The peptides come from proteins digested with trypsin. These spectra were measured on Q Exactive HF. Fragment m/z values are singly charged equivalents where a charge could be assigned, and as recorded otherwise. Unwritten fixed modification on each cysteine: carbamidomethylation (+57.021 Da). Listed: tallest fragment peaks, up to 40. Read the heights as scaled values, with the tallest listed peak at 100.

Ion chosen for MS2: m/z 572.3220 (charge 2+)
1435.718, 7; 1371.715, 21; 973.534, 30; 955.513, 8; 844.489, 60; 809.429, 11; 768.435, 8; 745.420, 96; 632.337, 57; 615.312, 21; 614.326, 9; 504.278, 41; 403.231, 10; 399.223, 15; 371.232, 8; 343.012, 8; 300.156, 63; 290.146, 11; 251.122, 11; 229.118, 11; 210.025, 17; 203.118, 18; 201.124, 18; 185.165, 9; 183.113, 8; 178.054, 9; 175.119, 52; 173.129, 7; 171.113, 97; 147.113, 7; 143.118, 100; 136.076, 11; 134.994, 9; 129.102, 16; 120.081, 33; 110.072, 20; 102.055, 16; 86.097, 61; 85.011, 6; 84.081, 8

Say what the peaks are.
ion	m/z
imm L/I	86.097
imm E	102.055
a2	143.118
b2	171.113
y1	175.119
int EV-28	201.124
int EV	229.118
y2	290.146
b3	300.156
a4	371.232
b4	399.223
y3	403.231
y4	504.278
y5-18	614.326
y5-17	615.312
y5	632.337
y6	745.420
y7	844.489
y8-18	955.513
y8	973.534

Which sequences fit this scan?
1) GLEVLQTIDR	99%